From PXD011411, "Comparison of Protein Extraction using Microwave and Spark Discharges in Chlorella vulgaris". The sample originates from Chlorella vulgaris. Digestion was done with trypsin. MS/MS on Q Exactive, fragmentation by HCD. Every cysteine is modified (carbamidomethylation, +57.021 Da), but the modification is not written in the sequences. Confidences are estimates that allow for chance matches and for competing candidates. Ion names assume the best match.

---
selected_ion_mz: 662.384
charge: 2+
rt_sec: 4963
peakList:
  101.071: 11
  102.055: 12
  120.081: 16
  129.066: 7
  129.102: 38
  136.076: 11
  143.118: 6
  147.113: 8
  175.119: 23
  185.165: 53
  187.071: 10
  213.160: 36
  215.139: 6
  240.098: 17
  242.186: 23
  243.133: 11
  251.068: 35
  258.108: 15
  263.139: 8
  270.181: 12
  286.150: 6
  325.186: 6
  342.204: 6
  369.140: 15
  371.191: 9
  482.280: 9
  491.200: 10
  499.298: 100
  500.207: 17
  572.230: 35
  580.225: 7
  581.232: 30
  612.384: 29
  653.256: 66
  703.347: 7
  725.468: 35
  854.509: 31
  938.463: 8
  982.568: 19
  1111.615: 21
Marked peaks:
ion	m/z
y1	175.119
y4	499.298
y5	612.384
y6	725.468
y7	854.509
y8	982.568
y9	1111.615
b2	213.160
b3	342.204
y2-NH3	286.150
a2	185.165
internal-LE-CO	215.139
internal-EQ-H2O	240.098
internal-LE	243.133
internal-EQ	258.108
internal-PVQ	325.186
internal-LEQ	371.191
immonium Q	101.071
immonium E	102.055
Rank 1: VLEQELIPVQR
Estimated probability: 99%
Modified residues: none | Chemical formula: C59H102N16O18 | Explained intensity: 54% | Cleavages seen: 7 of 10 | Observed mass: 1322.753 Da | Order not fixed by the main ion series: V1-L2, P8-Q10